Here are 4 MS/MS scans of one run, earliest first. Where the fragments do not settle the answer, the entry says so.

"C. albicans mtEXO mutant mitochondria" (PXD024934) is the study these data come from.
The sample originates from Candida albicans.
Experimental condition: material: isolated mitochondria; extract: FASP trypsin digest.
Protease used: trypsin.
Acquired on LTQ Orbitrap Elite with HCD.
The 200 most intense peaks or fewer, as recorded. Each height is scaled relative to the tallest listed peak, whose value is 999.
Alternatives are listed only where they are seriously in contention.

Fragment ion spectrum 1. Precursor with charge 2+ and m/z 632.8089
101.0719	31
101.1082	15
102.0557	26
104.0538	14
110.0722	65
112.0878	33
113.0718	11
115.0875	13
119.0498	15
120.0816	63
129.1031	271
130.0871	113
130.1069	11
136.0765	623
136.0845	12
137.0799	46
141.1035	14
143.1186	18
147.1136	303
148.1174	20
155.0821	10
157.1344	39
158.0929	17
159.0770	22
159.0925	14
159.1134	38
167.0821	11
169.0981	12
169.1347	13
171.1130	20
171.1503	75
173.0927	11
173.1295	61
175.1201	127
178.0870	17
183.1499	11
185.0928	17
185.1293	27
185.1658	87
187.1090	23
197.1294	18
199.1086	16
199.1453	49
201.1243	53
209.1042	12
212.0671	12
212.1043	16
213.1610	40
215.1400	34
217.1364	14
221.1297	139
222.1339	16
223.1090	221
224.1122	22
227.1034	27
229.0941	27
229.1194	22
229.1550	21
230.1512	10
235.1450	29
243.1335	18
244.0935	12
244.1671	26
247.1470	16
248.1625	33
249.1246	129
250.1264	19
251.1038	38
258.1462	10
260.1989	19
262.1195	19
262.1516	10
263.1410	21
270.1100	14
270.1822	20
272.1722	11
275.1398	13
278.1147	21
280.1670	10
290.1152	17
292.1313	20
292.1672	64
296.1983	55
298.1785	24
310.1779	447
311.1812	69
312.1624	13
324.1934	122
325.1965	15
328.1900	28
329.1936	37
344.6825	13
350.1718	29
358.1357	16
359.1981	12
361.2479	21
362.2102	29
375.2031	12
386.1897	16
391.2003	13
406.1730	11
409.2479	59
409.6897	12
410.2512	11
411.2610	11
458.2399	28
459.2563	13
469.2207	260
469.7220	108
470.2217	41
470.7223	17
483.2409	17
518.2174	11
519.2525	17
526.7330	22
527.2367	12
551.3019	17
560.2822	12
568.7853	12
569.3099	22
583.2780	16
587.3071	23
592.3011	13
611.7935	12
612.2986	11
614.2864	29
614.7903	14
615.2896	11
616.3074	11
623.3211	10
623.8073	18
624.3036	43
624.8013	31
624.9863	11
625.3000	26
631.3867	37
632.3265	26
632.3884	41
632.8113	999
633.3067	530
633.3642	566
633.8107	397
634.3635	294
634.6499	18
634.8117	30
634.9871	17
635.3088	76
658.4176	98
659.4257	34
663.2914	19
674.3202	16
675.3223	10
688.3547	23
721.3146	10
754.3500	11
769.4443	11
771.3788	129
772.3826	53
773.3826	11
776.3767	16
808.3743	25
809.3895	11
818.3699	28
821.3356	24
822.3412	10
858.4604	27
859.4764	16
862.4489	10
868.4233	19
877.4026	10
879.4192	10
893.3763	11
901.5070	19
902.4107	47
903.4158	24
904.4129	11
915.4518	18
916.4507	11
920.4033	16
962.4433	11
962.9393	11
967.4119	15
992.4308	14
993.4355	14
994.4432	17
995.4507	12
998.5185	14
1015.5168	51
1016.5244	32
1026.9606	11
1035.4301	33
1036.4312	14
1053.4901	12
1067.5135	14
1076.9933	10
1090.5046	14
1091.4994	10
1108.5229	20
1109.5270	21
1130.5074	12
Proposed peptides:
1. TFIMPNQQER at M+1 (prob. 30%)
Ions assigned:
m/z 101.0719: immonium Q
m/z 102.0557: immonium E
m/z 104.0538: immonium M
m/z 112.0878: immonium R-NH3
m/z 120.0816: immonium F
m/z 158.0929: y1-NH3
m/z 175.1201: y1
m/z 221.1297: a2
m/z 222.1339: a2 isotope
m/z 249.1246: b2
m/z 250.1264: b2 isotope
m/z 362.2102: b3
m/z 386.1897: y6++
m/z 560.2822: y4
m/z 623.3211: prec-H2O++
m/z 623.8073: prec-NH3++
m/z 624.3036: prec-NH3++ isotope
m/z 624.8013: prec-NH3++ 2nd isotope
m/z 625.3000: prec-NH3++ 3rd isotope
m/z 674.3202: y5
m/z 675.3223: y5 isotope
m/z 754.3500: y6-NH3
m/z 771.3788: y6
m/z 772.3826: y6 isotope
m/z 773.3826: y6 2nd isotope
m/z 902.4107: y7
m/z 903.4158: y7 isotope
m/z 904.4129: y7 2nd isotope
m/z 1015.5168: y8
m/z 1016.5244: y8 isotope

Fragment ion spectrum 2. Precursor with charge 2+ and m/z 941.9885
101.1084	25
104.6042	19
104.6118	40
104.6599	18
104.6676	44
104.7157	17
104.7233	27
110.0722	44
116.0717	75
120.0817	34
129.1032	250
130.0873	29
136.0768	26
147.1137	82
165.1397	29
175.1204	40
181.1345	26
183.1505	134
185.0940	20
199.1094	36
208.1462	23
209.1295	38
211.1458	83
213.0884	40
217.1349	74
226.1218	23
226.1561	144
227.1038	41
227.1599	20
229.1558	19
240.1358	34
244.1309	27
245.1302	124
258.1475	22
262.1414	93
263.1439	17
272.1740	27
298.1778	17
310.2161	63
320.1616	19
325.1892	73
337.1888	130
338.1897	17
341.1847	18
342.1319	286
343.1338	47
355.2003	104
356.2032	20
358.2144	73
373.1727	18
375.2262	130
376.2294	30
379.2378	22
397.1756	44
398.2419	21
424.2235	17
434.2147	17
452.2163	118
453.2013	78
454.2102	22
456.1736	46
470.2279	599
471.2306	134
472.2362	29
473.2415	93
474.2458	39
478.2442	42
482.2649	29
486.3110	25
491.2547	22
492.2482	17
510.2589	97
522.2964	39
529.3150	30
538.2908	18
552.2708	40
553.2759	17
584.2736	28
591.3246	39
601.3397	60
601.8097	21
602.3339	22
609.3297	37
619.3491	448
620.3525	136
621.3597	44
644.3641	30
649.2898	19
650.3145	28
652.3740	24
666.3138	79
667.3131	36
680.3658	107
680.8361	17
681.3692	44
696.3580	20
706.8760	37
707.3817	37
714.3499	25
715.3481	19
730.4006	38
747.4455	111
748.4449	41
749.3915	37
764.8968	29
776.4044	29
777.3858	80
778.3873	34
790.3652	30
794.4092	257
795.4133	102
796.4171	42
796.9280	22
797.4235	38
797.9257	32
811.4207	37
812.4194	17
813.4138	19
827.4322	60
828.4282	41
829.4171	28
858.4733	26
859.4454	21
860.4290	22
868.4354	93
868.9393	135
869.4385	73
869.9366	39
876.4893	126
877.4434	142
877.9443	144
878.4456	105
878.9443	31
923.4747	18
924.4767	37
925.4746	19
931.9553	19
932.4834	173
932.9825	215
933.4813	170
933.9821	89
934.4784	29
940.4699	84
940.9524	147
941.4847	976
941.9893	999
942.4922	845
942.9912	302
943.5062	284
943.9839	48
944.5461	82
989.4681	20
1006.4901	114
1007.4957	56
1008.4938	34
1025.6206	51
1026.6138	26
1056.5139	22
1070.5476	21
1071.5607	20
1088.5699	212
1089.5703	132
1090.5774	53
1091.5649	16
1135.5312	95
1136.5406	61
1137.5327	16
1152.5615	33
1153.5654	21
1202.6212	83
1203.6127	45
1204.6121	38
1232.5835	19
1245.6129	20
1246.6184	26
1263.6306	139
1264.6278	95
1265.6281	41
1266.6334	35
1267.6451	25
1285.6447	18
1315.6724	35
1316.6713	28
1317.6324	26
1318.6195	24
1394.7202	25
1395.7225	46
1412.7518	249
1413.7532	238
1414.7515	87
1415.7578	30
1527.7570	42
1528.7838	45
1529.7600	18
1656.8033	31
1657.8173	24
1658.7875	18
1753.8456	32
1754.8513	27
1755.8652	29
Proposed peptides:
1. KPEDPINPDEKPFLDK at M+1 (prob. 99%)
Ions assigned:
m/z 101.1084: a1
m/z 120.0817: immonium F
m/z 129.1032: y1-H2O
m/z 130.0873: y1-NH3
m/z 147.1137: y1
m/z 183.1505: int(PI-CO)
m/z 185.0940: int(DP-CO)
m/z 199.1094: int(PE-CO)
m/z 208.1462: b2-H2O
m/z 209.1295: b2-NH3
m/z 211.1458: int(PI)
m/z 213.0884: int(DP)
m/z 217.1349: int(PF-CO)
m/z 226.1561: b2
m/z 227.1038: int(PE)
m/z 227.1599: b2 isotope
m/z 240.1358: int(EK-H2O)
m/z 244.1309: y2-H2O
m/z 245.1302: int(PF)
m/z 258.1475: int(EK)
m/z 262.1414: y2
m/z 263.1439: y2 isotope
m/z 325.1892: int(PIN)
m/z 337.1888: b3-H2O
m/z 338.1897: b3-H2O isotope
m/z 342.1319: int(PED)
m/z 343.1338: int(PED) isotope
m/z 355.2003: b3
m/z 356.2032: b3 isotope
m/z 358.2144: int(PFL)
m/z 373.1727: int(DEK)
m/z 375.2262: y3
m/z 376.2294: y3 isotope
m/z 452.2163: b4-H2O
m/z 453.2013: b4-NH3
m/z 456.1736: int(NPDE)
m/z 470.2279: b4
m/z 471.2306: b4 isotope
m/z 472.2362: b4 2nd isotope
m/z 473.2415: int(PFLD)
m/z 474.2458: int(PFLD) isotope
m/z 486.3110: int(KPFL)
m/z 522.2964: y4
m/z 552.2708: int(PEDPI)
m/z 553.2759: int(PEDPI) isotope
m/z 601.3397: y5-H2O
m/z 601.8097: y10++
m/z 619.3491: y5
m/z 620.3525: y5 isotope
m/z 621.3597: y5 2nd isotope
m/z 652.3740: a6
m/z 666.3138: int(PEDPIN)
m/z 667.3131: int(PEDPIN) isotope
m/z 680.3658: b6
m/z 681.3692: b6 isotope
m/z 706.8760: y12++
m/z 707.3817: y12++ isotope
m/z 714.3499: int(PDEKPF)
m/z 715.3481: int(PDEKPF) isotope
m/z 747.4455: y6
m/z 748.4449: y6 isotope
m/z 776.4044: b7-H2O
m/z 777.3858: b7-NH3
m/z 778.3873: b7-NH3 isotope
m/z 794.4092: b7
m/z 795.4133: b7 isotope
m/z 796.4171: b7 2nd isotope
m/z 797.4235: b7 3rd isotope
m/z 858.4733: y7-H2O
m/z 868.4354: b15++
m/z 868.9393: b15++ isotope
m/z 869.4385: b15++ 2nd isotope
m/z 869.9366: b15++ 3rd isotope
m/z 876.4893: y7
m/z 877.4434: y15++
m/z 877.9443: y15++ isotope
m/z 878.4456: y15++ 2nd isotope
m/z 878.9443: y15++ 3rd isotope
m/z 932.4834: prec-H2O++
m/z 932.9825: prec-H2O++ isotope
m/z 933.4813: prec-H2O++ 2nd isotope
m/z 933.9821: prec-H2O++ 3rd isotope
m/z 941.4847: prec++
m/z 941.9893: prec++ isotope
m/z 942.4922: prec++ 2nd isotope
m/z 942.9912: prec++ 3rd isotope
m/z 989.4681: b9-NH3
m/z 1006.4901: b9
m/z 1007.4957: b9 isotope
m/z 1008.4938: b9 2nd isotope
m/z 1088.5699: y9
m/z 1089.5703: y9 isotope
m/z 1090.5774: y9 2nd isotope
m/z 1135.5312: b10
m/z 1136.5406: b10 isotope
m/z 1202.6212: y10
m/z 1245.6129: b11-H2O
m/z 1246.6184: b11-H2O isotope
m/z 1263.6306: b11
m/z 1264.6278: b11 isotope
m/z 1265.6281: b11 2nd isotope
m/z 1266.6334: b11 3rd isotope
m/z 1395.7225: y12-NH3
m/z 1412.7518: y12
m/z 1413.7532: y12 isotope
m/z 1414.7515: y12 2nd isotope
m/z 1415.7578: y12 3rd isotope

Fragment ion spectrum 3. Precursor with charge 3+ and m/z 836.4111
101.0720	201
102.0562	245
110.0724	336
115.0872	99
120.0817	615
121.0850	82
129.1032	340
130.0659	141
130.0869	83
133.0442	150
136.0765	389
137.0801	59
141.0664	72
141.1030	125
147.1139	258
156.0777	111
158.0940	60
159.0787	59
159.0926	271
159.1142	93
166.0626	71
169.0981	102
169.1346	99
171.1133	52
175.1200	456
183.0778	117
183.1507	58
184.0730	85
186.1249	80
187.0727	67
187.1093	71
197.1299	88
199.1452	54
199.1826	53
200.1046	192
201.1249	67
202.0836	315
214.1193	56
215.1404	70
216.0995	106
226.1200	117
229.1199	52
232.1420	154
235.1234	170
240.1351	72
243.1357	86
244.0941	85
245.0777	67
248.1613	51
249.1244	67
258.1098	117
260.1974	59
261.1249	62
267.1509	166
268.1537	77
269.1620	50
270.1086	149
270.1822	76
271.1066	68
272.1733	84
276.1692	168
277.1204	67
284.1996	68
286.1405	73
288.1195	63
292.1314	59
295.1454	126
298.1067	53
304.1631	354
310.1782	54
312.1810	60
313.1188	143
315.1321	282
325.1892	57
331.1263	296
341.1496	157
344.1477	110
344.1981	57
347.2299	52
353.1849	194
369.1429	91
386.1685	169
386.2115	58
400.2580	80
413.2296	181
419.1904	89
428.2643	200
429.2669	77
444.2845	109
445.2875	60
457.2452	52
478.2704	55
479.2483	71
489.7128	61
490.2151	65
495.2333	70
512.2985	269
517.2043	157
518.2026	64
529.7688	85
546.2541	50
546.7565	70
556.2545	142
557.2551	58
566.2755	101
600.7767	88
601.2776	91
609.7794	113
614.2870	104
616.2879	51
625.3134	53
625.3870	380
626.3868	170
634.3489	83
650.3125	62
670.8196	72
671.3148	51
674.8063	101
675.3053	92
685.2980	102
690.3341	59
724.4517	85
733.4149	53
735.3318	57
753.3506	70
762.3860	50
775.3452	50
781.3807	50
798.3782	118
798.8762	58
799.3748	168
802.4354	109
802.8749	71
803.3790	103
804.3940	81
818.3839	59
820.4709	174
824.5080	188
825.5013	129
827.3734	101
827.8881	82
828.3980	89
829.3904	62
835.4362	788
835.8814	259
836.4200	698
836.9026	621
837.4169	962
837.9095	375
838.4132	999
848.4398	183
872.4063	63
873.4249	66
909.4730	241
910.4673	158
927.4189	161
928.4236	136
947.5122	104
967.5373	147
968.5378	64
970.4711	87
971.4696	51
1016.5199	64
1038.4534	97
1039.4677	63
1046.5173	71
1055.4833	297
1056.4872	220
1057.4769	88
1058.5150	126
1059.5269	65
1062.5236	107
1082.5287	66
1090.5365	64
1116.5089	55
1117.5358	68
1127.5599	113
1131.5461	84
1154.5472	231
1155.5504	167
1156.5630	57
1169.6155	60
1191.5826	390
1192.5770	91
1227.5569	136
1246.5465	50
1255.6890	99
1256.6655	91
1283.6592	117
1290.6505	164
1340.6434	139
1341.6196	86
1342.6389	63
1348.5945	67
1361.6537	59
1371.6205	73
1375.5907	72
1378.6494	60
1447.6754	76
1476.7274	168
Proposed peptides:
1. APYPHPVFPQDEC(cam)ENVIVTHR at M+2 (prob. 98%)
Ions assigned:
m/z 101.0720: immonium Q
m/z 102.0562: immonium E
m/z 110.0724: immonium H
m/z 120.0817: immonium F
m/z 121.0850: immonium F isotope
m/z 133.0442: immonium C(cam)
m/z 136.0765: immonium Y
m/z 137.0801: immonium Y isotope
m/z 141.1030: a2
m/z 158.0940: y1-NH3
m/z 169.0981: b2
m/z 175.1200: y1
m/z 304.1631: a3
m/z 312.1810: y2
m/z 341.1496: int(PQD)
m/z 344.1981: int(PVF)
m/z 413.2296: y3
m/z 512.2985: y4
m/z 566.2755: b5
m/z 625.3134: b11++
m/z 625.3870: y5
m/z 626.3868: y5 isotope
m/z 724.4517: y6
m/z 762.3860: b7
m/z 820.4709: y7-H2O
m/z 872.4063: y14++
m/z 909.4730: b8
m/z 967.5373: y8
m/z 968.5378: y8 isotope
m/z 970.4711: y16++
m/z 1117.5358: b10-NH3
m/z 1127.5599: y9
m/z 1371.6205: y11
m/z 1378.6494: b12

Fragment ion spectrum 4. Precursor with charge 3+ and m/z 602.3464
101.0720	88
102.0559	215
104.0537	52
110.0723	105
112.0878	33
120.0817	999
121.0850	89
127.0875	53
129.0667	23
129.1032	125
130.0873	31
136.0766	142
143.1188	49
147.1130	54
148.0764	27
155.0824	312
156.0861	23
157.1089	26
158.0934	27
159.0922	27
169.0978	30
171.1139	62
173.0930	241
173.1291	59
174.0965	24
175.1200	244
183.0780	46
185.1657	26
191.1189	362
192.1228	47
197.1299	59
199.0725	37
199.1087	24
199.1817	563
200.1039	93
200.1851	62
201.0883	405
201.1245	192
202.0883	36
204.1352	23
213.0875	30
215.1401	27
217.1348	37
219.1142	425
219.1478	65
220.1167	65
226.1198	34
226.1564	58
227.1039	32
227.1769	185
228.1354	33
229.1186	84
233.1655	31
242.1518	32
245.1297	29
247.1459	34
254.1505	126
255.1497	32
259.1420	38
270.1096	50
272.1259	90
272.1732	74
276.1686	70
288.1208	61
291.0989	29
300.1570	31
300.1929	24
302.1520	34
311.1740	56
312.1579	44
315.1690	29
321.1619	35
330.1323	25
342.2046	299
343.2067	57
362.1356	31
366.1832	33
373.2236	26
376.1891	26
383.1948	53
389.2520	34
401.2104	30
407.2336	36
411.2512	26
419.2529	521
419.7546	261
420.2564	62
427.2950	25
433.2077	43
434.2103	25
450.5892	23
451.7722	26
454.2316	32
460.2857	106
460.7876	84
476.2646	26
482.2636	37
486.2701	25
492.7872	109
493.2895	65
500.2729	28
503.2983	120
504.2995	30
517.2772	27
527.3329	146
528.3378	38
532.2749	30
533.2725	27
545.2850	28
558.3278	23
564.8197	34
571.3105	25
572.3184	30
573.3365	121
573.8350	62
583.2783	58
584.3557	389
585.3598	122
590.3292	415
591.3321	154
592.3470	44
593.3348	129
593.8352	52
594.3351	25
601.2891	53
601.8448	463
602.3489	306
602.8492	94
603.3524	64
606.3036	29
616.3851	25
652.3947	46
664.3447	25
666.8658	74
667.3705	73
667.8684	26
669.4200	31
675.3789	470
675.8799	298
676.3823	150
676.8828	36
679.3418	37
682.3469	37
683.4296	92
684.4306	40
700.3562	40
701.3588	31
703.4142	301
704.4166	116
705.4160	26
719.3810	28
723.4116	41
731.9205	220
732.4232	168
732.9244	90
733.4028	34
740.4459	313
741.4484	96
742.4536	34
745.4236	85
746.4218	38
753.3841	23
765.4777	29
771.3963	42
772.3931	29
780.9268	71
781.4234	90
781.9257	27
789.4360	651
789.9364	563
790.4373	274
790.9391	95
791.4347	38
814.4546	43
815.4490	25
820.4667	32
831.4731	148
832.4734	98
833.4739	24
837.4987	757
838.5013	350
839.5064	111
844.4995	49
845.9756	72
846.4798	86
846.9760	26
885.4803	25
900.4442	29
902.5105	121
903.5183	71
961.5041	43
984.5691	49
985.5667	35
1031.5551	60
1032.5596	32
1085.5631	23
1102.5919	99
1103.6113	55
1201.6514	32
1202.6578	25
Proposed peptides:
1. LIDIFGPEHIQLRPR at M+1 (prob. 99%)
Ions assigned:
m/z 101.0720: immonium Q
m/z 102.0559: immonium E
m/z 110.0723: immonium H
m/z 112.0878: immonium R-NH3
m/z 120.0817: immonium F
m/z 121.0850: immonium F isotope
m/z 157.1089: y1-H2O
m/z 158.0934: y1-NH3
m/z 175.1200: y1
m/z 199.1817: a2
m/z 200.1851: a2 isotope
m/z 227.1769: b2
m/z 255.1497: y2-NH3
m/z 272.1732: y2
m/z 302.1520: int(FGP)
m/z 342.2046: b3
m/z 343.2067: b3 isotope
m/z 376.1891: int(DIF)
m/z 411.2512: y3-NH3
m/z 433.2077: int(DIFG)
m/z 434.2103: int(DIFG) isotope
m/z 451.7722: y7-NH3++
m/z 460.2857: y7++
m/z 460.7876: y7++ isotope
m/z 564.8197: y9-NH3++
m/z 573.3365: y9++
m/z 573.8350: y9++ isotope
m/z 593.3348: y10-NH3++
m/z 593.8352: y10-NH3++ isotope
m/z 594.3351: y10-NH3++ 2nd isotope
m/z 652.3947: y5-NH3
m/z 666.8658: y11-NH3++
m/z 667.3705: y11-NH3++ isotope
m/z 667.8684: y11-NH3++ 2nd isotope
m/z 669.4200: y5
m/z 675.3789: y11++
m/z 675.8799: y11++ isotope
m/z 676.3823: y11++ 2nd isotope
m/z 676.8828: y11++ 3rd isotope
m/z 723.4116: y12-NH3++
m/z 731.9205: y12++
m/z 732.4232: y12++ isotope
m/z 732.9244: y12++ 2nd isotope
m/z 765.4777: y6-NH3
m/z 780.9268: y13-NH3++
m/z 781.4234: y13-NH3++ isotope
m/z 781.9257: y13-NH3++ 2nd isotope
m/z 789.4360: y13++
m/z 789.9364: y13++ isotope
m/z 790.4373: y13++ 2nd isotope
m/z 790.9391: y13++ 3rd isotope
m/z 845.9756: y14++
m/z 846.4798: y14++ isotope
m/z 846.9760: y14++ 2nd isotope
m/z 885.4803: b8